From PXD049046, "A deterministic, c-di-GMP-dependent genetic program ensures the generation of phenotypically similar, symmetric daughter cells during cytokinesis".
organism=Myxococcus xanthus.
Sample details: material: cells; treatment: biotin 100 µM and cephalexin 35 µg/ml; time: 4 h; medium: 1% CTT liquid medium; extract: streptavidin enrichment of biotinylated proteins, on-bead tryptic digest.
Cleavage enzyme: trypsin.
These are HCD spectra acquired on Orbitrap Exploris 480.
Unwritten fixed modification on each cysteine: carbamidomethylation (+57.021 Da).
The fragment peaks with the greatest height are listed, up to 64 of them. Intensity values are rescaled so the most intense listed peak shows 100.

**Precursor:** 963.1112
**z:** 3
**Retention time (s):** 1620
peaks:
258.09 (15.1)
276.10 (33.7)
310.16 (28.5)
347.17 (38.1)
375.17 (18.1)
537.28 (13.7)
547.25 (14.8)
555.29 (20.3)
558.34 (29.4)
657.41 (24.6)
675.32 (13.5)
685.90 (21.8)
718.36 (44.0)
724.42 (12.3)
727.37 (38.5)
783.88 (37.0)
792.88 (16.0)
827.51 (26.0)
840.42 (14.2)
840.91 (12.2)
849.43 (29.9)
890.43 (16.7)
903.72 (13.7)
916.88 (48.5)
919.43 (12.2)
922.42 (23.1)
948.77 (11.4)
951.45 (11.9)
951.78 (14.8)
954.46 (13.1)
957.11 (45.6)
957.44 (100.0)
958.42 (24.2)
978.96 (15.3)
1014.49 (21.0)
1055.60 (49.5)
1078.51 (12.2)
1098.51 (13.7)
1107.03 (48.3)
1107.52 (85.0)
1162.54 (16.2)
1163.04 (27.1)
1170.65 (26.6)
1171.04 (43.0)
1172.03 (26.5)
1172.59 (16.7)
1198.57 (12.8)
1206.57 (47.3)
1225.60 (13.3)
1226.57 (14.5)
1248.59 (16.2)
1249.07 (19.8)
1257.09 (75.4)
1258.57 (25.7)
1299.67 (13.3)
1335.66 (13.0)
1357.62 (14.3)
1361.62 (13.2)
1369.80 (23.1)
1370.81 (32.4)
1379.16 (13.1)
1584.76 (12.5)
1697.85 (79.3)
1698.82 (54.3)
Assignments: {"y5": 558.34, "y6": 657.41, "y8": 827.51, "y10": 1055.60, "y17++": 922.42, "y18++": 978.96, "y19++": 1014.49, "y20++": 1078.51, "y21++": 1107.03, "y22++": 1171.04, "y23++": 1206.57, "y24++": 1257.09, "y26+++": 890.43, "b3": 276.10, "b4": 375.17, "b6": 547.25, "b7": 675.32, "y21-NH3++": 1098.51, "y22-NH3++": 1162.54, "y24-NH3++": 1248.59, "b3-H2O": 258.09, "a4": 347.17, "prec-H2O+++": 957.11, "prec-NH3+++": 957.44}
ID: MSGVTAQGQALSGQSFEDNNGLVANVVR + a calcium ion in place of two protons (+37.947 Da) (site open) [0.40] / none of these [0.60]